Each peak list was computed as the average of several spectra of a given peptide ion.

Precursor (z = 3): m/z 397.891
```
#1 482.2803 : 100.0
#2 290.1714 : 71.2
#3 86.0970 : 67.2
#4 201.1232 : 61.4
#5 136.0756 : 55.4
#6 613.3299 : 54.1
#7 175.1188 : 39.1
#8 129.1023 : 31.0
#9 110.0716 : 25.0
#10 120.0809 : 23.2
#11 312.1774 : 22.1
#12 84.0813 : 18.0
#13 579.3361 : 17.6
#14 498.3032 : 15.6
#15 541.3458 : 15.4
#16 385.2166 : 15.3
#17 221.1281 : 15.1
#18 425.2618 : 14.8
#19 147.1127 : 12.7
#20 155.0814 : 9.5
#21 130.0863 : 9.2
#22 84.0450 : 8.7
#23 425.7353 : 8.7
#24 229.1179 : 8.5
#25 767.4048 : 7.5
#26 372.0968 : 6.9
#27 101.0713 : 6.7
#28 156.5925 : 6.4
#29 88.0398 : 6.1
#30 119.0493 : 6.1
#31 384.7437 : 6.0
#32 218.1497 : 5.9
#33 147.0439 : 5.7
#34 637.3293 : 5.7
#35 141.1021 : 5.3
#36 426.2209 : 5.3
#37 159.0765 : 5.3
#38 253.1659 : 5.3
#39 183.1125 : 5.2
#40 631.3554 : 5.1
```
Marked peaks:
y1 +R: 175.1188
y2 +H: 312.1774
y2^2+: 156.5925
y3 +L: 425.2618
y4 +G: 482.2803
y5 +P: 579.3361
y5^2+: 290.1714
y7^2+ +RD: 425.7353
b2 +DL: 229.1179
b4 +LR: 498.3032
b5 +D: 613.3299
b7 +PG: 767.4048
a1: 88.0398
a2: 201.1232
internal PG: 155.0814
internal LRD: 385.2166
Imm-L/I: 86.0970
Imm-H: 110.0716
Putative IDs:
- DLLRDPGLHR (prob. 99%)
Chemical formula: C51H86N18O15; Bond coverage: 8 of 9; Protein match: Uracil permease (uraA, P0AGM7); Residues the ladder does not order: D1-L2

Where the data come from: Organism: Escherichia coli. For these spectra the fragmentation method was HCD.